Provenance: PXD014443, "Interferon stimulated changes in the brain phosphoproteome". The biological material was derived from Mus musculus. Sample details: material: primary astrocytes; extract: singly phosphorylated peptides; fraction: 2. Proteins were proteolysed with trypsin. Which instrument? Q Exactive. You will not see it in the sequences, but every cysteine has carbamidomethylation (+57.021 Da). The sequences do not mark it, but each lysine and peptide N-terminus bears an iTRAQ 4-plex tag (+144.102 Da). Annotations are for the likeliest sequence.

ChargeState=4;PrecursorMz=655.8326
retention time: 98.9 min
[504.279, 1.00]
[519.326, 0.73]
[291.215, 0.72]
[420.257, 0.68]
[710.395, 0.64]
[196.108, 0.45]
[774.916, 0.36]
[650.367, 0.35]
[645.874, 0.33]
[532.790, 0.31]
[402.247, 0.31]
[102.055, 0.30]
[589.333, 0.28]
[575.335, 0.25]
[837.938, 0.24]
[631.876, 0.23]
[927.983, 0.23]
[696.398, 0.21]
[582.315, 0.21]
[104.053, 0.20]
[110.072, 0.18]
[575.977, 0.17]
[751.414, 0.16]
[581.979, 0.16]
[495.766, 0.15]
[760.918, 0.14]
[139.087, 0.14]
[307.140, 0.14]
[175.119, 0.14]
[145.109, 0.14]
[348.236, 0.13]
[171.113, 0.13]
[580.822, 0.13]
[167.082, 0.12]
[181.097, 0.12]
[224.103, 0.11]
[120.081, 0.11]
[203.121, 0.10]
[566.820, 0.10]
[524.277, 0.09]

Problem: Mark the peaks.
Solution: imm E 102.055 | imm M 104.053 | cleaved tag 145.109 | internal GL 171.113 | y(1) 291.215 | y(2)-H2O 402.247 | y(2) 420.257 | b(8)-NH3(2+) 495.766 | b(8)(2+) 504.279 | y(3) 519.326 | b(9)-NH3(2+) 524.277 | b(9)(2+) 532.790 | b(10)-NH3(2+) 580.822 | b(10)(2+) 589.333 | b(11)(2+) 645.874 | y(4) 650.367 | b(12)(2+) 710.395 | y(5) 751.414 | b(13)(2+) 774.916 | b(15)-H3PO4(2+) 837.938

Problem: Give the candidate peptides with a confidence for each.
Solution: RRPGPSPDGLLEEGS[Phospho]PTMVEK
Reliability: 0.99

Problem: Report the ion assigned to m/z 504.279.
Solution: m/z 504.279 is b(8)(2+): the first 8 residues (RRPGPSPD), charge 2+.

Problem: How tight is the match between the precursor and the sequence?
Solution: m/z calculated: 655.8316. Resulting error: +1.6 ppm.